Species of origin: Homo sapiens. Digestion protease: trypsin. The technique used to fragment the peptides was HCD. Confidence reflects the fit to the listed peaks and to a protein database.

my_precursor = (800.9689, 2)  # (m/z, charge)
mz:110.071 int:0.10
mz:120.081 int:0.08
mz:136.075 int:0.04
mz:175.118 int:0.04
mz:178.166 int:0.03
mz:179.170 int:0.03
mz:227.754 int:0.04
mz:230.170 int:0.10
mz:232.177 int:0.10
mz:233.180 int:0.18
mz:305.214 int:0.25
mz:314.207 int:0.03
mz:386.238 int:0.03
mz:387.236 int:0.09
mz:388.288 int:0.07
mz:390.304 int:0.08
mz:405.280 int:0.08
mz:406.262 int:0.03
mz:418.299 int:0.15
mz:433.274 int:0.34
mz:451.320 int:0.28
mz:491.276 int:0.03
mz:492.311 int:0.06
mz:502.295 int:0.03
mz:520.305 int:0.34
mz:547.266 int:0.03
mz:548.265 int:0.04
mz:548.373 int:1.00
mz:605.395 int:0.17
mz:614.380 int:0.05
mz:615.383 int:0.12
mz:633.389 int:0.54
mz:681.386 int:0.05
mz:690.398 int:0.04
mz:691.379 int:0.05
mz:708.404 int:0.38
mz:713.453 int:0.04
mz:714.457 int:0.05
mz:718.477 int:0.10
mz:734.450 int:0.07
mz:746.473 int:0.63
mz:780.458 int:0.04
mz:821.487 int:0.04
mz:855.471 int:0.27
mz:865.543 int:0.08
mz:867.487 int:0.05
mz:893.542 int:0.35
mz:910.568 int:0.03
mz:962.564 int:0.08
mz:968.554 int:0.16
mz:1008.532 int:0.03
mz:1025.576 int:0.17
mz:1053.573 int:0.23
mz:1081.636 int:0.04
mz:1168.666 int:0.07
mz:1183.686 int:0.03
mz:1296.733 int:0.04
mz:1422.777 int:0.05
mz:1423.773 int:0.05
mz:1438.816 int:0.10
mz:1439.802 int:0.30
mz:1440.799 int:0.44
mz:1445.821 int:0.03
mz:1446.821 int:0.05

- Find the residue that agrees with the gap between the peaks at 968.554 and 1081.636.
  The gap equals 113.082 and corresponds to leucine or isoleucine (L/I), which has a residue mass of 113.084.

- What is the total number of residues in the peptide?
  Residue count: 8.

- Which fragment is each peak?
  immonium F = 120.081, whole tag = 305.214, int. SLL = 314.207, a1 = 405.280, b1 = 433.274, y1 = 451.320, a2 = 492.311, b2-18 = 502.295, b2 = 520.305, y2 = 548.373, a3 = 605.395, b3-18 = 615.383, b3 = 633.389, y3-17 = 691.379, y3 = 708.404, a4 = 718.477, b4 = 746.473, y4 = 855.471, a5 = 865.543, b5 = 893.542, y5 = 968.554, a6 = 1025.576, b6 = 1053.573, y6 = 1081.636, y7 = 1168.666

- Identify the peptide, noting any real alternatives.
  [TMTpro]-QSLLFC[Carbamidomethyl]PK[TMTpro]
How sure: 99%

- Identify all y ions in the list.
  y1, y2, y3, y4, y5, y6 and y7.